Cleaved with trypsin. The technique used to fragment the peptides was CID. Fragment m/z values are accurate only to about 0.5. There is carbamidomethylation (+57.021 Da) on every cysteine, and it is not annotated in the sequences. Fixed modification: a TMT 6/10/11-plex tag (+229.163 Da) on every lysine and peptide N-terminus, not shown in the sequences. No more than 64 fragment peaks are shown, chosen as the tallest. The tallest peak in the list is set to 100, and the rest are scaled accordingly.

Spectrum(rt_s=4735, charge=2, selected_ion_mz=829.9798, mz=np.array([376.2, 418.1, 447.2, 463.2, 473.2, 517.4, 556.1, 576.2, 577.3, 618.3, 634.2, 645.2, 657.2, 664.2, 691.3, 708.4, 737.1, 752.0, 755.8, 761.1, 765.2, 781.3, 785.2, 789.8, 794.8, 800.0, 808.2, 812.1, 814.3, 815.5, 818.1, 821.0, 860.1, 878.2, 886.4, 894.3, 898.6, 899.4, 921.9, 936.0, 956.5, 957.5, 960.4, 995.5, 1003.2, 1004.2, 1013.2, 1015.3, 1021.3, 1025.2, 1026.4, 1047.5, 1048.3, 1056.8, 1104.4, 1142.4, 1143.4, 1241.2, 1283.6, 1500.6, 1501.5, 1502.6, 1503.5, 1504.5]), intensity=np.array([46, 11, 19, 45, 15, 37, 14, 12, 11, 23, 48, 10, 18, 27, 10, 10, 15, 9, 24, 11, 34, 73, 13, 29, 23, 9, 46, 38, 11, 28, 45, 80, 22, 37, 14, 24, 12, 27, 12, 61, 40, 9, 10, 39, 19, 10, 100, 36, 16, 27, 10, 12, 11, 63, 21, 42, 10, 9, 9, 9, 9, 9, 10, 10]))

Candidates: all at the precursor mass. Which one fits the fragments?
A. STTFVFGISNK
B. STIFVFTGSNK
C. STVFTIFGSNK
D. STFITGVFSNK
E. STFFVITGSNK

Choice C (STVFTIFGSNK). The matched b and y ions number 6 for A, 6 for B, 14 for C, 5 for D and 6 for E.

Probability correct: 0.99
Identified fragments: y1 (376.2), y4 (634.2), y5 (781.3), y6 (894.3), y7 (995.5), y8 (1142.4), b2 (418.1), b3 (517.4), b4 (664.2), b5 (765.2), b6 (878.2), b7 (1025.2), b10 (1283.6), y2-NH3 (473.2), p-H2O++ (821.0), b7 iso1 (1026.4), y8 iso1 (1143.4)